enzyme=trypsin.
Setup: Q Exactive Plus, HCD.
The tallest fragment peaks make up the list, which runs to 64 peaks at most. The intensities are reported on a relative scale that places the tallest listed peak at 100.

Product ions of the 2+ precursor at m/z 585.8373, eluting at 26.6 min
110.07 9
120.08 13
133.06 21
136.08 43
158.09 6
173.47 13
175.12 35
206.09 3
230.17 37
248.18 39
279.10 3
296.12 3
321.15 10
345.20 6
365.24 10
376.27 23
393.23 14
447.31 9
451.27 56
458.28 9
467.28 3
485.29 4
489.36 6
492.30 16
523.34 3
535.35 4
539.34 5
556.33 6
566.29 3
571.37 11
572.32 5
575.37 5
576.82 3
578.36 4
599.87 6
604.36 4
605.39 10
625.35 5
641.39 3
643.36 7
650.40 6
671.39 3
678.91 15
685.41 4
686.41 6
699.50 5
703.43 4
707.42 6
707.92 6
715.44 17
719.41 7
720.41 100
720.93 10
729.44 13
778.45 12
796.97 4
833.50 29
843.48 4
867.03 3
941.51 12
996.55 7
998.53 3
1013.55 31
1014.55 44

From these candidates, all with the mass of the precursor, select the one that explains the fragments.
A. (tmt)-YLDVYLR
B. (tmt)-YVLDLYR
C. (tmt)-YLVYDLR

Choice B ((tmt)-YVLDLYR). Matched b and y ions: 6 for A, 10 for B and 6 for C.

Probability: 0.99
Annotated peaks: immonium Y (136.08), y1-NH3+ (158.09), y1+ (175.12), tag ion (230.17), y2-NH3+ (321.15), a1+ (365.24), b1+ (393.23), y3+ (451.27), b2+ (492.30), y4+ (566.29), b3+ (605.39), b4+ (720.41), y6+ (778.45), b5+ (833.50), b6+ (996.55)